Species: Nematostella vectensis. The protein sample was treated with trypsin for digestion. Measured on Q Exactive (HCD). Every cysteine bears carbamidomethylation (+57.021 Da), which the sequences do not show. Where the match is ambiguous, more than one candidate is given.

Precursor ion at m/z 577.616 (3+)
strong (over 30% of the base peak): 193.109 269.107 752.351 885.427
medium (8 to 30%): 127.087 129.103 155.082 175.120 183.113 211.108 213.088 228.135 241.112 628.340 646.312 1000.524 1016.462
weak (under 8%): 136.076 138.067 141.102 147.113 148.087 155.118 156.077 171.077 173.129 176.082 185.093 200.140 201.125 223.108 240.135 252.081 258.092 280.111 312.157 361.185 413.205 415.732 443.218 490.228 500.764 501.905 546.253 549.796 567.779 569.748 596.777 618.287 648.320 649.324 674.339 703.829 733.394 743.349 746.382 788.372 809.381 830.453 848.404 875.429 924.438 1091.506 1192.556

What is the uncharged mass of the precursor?
1729.826 Da, found by subtracting 1.00728 from the m/z and multiplying the difference by 3.

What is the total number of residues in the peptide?
The peptide is 15 residues long.

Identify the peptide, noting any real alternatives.
INPDVTSEEKQEGER [0.99]

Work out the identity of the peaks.
175.120: y1+
361.185: y3+
490.228: y4+
618.287: y5+
746.382: y6+
875.429: y7+
1091.506: y9+
546.253: y9++
1192.556: y10+
596.777: y10++
646.312: y11++
703.829: y12++
752.351: y13++
501.905: y13+++
809.381: y14++
228.135: b2+
743.349: y13-H2O++
211.108: b2-NH3+
200.140: a2+
312.157: internal-PDV
413.205: internal-PDVT